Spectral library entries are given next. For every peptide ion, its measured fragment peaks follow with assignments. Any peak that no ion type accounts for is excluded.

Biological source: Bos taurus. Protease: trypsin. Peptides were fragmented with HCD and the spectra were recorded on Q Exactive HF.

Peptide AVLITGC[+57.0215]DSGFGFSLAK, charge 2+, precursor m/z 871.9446
productMz 129.102 rel_int 65 ion y(1)-H2O
productMz 143.118 rel_int 256 ion a(2)
productMz 147.113 rel_int 90 ion y(1)
productMz 171.113 rel_int 779 ion b(2)
productMz 187.144 rel_int 84 ion int. IT-CO
productMz 199.180 rel_int 266 ion int. LI-CO
productMz 213.159 rel_int 82 ion int. VL
productMz 215.139 rel_int 134 ion int. IT
productMz 218.150 rel_int 140 ion y(2)
productMz 227.175 rel_int 129 ion int. LI
productMz 272.161 rel_int 70 ion int. ITG
productMz 284.197 rel_int 945 ion b(3)
productMz 328.222 rel_int 102 ion int. LIT
productMz 418.265 rel_int 149 ion y(4)
productMz 565.335 rel_int 67 ion y(5)
productMz 622.355 rel_int 245 ion y(6)
productMz 769.426 rel_int 76 ion y(7)
productMz 826.446 rel_int 155 ion y(8)
productMz 913.480 rel_int 294 ion y(9)
productMz 1028.499 rel_int 197 ion y(10)
productMz 1188.535 rel_int 171 ion y(11)
productMz 1245.554 rel_int 625 ion y(12)
productMz 1328.586 rel_int 87 ion y(13)-H2O
productMz 1346.600 rel_int 999 ion y(13)
productMz 1459.684 rel_int 234 ion y(14)
Assignment confidence: 99%

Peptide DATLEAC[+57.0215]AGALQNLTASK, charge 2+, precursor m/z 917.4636
productMz 129.102 rel_int 737 ion y(1)-H2O
productMz 147.113 rel_int 421 ion y(1)
productMz 187.070 rel_int 294 ion b(2)
productMz 215.139 rel_int 349 ion int. TL
productMz 234.144 rel_int 295 ion y(2)
productMz 270.109 rel_int 725 ion b(3)-H2O
productMz 288.119 rel_int 813 ion b(3)
productMz 383.195 rel_int 398 ion b(4)-H2O
productMz 406.232 rel_int 335 ion y(4)
productMz 530.243 rel_int 284 ion b(5)
productMz 633.357 rel_int 304 ion y(6)
productMz 761.425 rel_int 332 ion y(7)
productMz 874.503 rel_int 492 ion y(8)
productMz 1002.555 rel_int 999 ion y(10)
productMz 1073.595 rel_int 756 ion y(11)
productMz 1233.622 rel_int 808 ion y(12)
productMz 1304.662 rel_int 964 ion y(13)
productMz 1433.717 rel_int 521 ion y(14)
Assignment confidence: 90%